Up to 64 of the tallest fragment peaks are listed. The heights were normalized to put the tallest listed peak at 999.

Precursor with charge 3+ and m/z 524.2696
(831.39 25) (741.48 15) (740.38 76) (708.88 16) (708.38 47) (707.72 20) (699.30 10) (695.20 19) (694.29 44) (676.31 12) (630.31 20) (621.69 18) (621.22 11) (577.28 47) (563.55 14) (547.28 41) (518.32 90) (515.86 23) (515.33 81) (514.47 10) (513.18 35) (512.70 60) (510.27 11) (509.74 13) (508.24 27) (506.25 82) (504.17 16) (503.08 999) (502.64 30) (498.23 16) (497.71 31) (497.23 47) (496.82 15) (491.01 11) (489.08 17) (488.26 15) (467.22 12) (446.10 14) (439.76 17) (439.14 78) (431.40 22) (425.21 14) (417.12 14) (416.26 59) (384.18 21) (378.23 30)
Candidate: (tmtpro)-SNAYHM(ox)TGLTR
Posterior probability: 99%
Mods: a TMTpro tag on the N-terminus and oxidation on M6
Chemical formula: C60[13C]7H108N18[15N]2O21S
Mass error: -1.6 ppm
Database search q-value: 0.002
Source protein: Polyketide beta-ketoacyl synthase (KY5_6669c, A0A291QJI6)
Location: 270-280
Stretches of unproven order: S1-N2, T7-R11
Ions assigned: 547.28 -> y5, 694.29 -> y6, 831.39 -> y7, 416.26 -> y7(2+), 497.71 -> y8(2+), 506.25 -> b2, 577.28 -> b3, 740.38 -> b4, 439.14 -> b5(2+), 512.70 -> b6(2+), 518.32 -> prec-H2O(3+), 695.20 -> y6 13C, 741.48 -> b4 13C

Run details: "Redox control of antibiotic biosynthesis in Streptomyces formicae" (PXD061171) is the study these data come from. Sample: Streptomyces formicae. Sample details: material: whole-cell biomass; medium: SFM agar; time: 5 days growth. Digested with trypsin. The spectra come from Orbitrap Eclipse, and fragmentation was by CID. Expect fragment mass errors of up to 0.5 m/z.